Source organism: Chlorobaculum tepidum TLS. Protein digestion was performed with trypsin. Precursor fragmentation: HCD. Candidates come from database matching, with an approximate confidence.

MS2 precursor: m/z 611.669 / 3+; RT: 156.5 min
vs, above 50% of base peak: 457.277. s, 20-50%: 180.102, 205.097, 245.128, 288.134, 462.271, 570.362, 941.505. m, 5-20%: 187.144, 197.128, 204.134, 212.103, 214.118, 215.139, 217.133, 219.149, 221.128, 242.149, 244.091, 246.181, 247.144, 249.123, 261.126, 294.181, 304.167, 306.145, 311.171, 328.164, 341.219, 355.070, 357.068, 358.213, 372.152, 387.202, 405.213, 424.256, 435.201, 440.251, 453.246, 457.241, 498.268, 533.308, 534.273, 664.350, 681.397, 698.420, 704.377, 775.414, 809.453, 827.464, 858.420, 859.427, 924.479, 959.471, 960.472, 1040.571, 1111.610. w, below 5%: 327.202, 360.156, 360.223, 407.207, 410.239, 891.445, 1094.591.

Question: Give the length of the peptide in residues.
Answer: It contains 17 residues.

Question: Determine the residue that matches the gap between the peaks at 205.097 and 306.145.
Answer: Delta = 101.048; match: threonine (T) (residue mass 101.048).

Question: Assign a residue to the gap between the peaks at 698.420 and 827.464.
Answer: gap=129.044; residue=glutamate (E); residue mass=129.043

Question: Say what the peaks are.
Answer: 246.18 y2 +VK | 360.22 y3 +N | 457.28 y4 +P | 570.36 y5 +L | 698.42 y6 +Q | 827.46 y7 +E | 941.51 y8 +N | 1040.57 y9 +V | 1111.61 y10 +A | 205.10 b2 +GF | 306.15 b3 +T | 440.25 y4-17 | 681.40 y6-17 | 809.45 y7-18 | 924.48 y8-17 | 1094.59 y10-17 | 288.13 b3-18 | 435.20 b4-18 | 534.27 b5-18 | 704.38 b7-18 | 775.41 b8-18 | 212.10 internal-PN | 214.12 internal-VN | 219.15 internal-FV-28 | 221.13 internal-FT-28 | 242.15 internal-QL | 244.09 internal-NE | 247.14 internal-FV | 249.12 internal-FT | 304.17 internal-FVG | 311.17 internal-PNV | 341.22 internal-VGIA | 372.15 internal-NEQ | 405.21 internal-TFVG | 424.26 internal-LPNV | 453.25 internal-QLPN

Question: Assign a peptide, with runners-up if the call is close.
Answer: GFTFVGIAVNEQLPNVK
Conf.: confident, 99%

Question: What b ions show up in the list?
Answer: b2 and b3.